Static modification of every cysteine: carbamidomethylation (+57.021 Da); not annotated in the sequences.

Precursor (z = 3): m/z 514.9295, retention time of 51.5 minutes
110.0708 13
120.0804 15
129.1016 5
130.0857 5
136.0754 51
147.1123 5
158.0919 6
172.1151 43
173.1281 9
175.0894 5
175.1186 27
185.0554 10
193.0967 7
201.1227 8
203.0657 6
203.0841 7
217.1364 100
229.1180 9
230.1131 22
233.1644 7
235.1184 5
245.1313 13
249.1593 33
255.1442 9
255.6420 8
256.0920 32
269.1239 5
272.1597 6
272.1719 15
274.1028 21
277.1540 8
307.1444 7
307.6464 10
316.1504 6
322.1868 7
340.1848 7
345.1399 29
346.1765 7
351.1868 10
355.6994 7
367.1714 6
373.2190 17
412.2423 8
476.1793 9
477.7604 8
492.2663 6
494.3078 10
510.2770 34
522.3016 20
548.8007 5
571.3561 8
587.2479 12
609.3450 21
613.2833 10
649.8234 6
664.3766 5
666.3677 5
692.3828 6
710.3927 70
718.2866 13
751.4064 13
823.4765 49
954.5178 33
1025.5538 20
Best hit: MLDSAAMITVHTPR, probability 99%
Modified residues: none; Formula: C65H111N19O20S2; Calculated mass: 1541.7694 Da; Mass error: -1.8 ppm; Intensity explained: 65%; Order not shown by the fragments: M1-L2, D3-S4
Peak annotations: [(175.1186, "y1"), (272.1719, "y2"), (373.2190, "y3"), (510.2770, "y4"), (255.6420, "y4²⁺"), (609.3450, "y5"), (710.3927, "y6"), (355.6994, "y6²⁺"), (823.4765, "y7"), (412.2423, "y7²⁺"), (954.5178, "y8"), (477.7604, "y8²⁺"), (1025.5538, "y9"), (548.8007, "y10²⁺"), (649.8234, "y12²⁺"), (245.1313, "b2"), (158.0919, "y1-NH3"), (255.1442, "y2-NH3"), (492.2663, "y4-H2O"), (692.3828, "y6-H2O"), (217.1364, "a2"), (173.1281, "internal TV-CO"), (175.0894, "internal AM-CO"), (185.0554, "internal DS-H2O"), (201.1227, "internal TV"), (203.0657, "internal DS"), (203.0841, "internal AM"), (229.1180, "internal LD"), (230.1131, "internal SAA"), (256.0920, "internal DSA-H2O"), (274.1028, "internal DSA"), (316.1504, "internal LDS"), (345.1399, "internal DSAA"), (346.1765, "internal MIT"), (110.0708, "H immonium")]

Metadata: The biological material was derived from Homo sapiens. Experimental condition: clinical group: histologically normal; time: adult; material: B cells; extract: basic reversed-phase peptide fractionation; method: basic reversed-phase fractionation, LTQ Orbitrap Elite; fraction: 21. The spectra were recorded with HCD fragmentation.